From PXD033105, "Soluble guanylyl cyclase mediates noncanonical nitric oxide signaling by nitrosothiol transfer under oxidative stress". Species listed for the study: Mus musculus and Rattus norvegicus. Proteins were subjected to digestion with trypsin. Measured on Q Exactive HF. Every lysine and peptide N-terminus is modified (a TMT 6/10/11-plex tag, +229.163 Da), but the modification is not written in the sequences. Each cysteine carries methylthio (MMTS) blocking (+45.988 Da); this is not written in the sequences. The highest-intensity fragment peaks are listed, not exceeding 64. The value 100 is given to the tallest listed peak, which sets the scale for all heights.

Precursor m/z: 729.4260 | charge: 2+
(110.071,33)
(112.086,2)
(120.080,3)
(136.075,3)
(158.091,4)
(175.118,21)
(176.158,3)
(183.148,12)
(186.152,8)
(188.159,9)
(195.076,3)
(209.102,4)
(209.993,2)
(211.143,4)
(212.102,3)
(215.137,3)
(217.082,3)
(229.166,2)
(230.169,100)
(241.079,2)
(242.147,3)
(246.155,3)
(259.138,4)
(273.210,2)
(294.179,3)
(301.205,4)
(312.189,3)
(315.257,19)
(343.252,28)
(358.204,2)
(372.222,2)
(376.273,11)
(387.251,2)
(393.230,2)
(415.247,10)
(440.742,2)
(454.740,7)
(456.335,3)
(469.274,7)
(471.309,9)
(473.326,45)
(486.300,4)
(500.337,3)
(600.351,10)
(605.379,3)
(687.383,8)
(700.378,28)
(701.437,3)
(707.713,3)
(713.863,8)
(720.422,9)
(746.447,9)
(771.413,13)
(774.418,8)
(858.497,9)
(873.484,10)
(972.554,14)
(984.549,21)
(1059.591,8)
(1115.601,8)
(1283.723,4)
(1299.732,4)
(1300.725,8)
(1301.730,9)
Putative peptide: LQESSVVPLTR
Certainty: 0.99
Elemental formula: C61[13C]4H113N16[15N]O20
Precursor mass error: -5.3 ppm
Share of listed intensity explained: 48%
Cleavages seen: 8 of 10
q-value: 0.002
Protein match: 8-oxo-dGDP phosphatase NUDT18 (Nudt18, Q641Y7)
Position in protein: 313-323
Protein's organism: Rattus norvegicus
Observed mass: 1456.837 Da
Peak labels:
175.118  y1
486.300  y4
858.497  y8
1115.601  y10
343.252  b1
471.309  b2
600.351  b3
687.383  b4
774.418  b5
873.484  b6
972.554  b7
1283.723  b10
158.091  y1-17
259.138  y2-17
372.222  y3-17
469.274  y4-17
315.257  a1
720.422  parent-18^2+
294.179  int. PLT-18
312.189  int. PLT
112.086  imm(R-17)
230.169  cleaved tag